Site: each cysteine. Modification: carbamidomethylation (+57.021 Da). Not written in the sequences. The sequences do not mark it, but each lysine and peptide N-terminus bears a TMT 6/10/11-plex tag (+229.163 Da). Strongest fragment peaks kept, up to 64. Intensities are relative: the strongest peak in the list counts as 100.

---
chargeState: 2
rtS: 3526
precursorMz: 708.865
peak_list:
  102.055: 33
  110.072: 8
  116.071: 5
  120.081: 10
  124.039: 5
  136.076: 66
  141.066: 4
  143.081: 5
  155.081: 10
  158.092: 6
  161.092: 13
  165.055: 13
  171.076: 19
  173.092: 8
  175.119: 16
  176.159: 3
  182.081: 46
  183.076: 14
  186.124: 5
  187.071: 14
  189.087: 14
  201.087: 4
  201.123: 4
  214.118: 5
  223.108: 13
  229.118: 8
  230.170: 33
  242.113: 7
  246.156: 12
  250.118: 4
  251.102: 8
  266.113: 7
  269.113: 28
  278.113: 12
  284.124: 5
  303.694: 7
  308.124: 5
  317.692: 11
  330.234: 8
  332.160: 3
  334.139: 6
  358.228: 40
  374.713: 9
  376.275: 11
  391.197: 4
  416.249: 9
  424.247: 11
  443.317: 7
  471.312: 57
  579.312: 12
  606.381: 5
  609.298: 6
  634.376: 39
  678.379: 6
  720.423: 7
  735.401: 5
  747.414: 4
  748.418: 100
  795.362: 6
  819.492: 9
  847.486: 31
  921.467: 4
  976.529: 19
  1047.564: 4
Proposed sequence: QLYNVEATSY (confidence 0.99)
Calculated mass: 1415.7136 Da
Intensity explained: 73%
Backbone bonds with an ion: 9 of 9
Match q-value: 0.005
From protein: Complement C3 (C3, P01024)
Protein positions: 1226-1235
Termini: one end was not made by the enzyme
Order not fixed by the main ion series: none
Peak identities:
mz,ion
182.081,y1
269.113,y2
358.228,b1
471.312,b2
634.376,b3
748.418,b4
847.486,b5
976.529,b6
1047.564,b7
251.102,y2-H2O
330.234,a1
443.317,a2
606.381,a3
720.423,a4
819.492,a5
155.081,internal AT-H2O
161.092,internal TS-CO
171.076,internal TS-H2O
173.092,internal AT
183.076,internal EA-H2O
186.124,internal NV-CO
189.087,internal TS
201.087,internal EA
201.123,internal VE-CO
214.118,internal NV
229.118,internal VE
250.118,internal YN-CO
278.113,internal YN
391.197,internal LYN
102.055,imm. E
136.076,imm. Y
230.170,whole tag

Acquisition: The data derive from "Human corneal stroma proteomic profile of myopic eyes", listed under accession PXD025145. Derived from Homo sapiens. Conditions of this sample: run type: fraction series; material: corneal stroma tissue (surgical lenticule); clinical group: myopia; tmt channels: low myopia (3 pools) and high myopia (3 pools); fraction: fraction 2. Protease for the digest: trypsin. Run on Q Exactive, fragmented with HCD.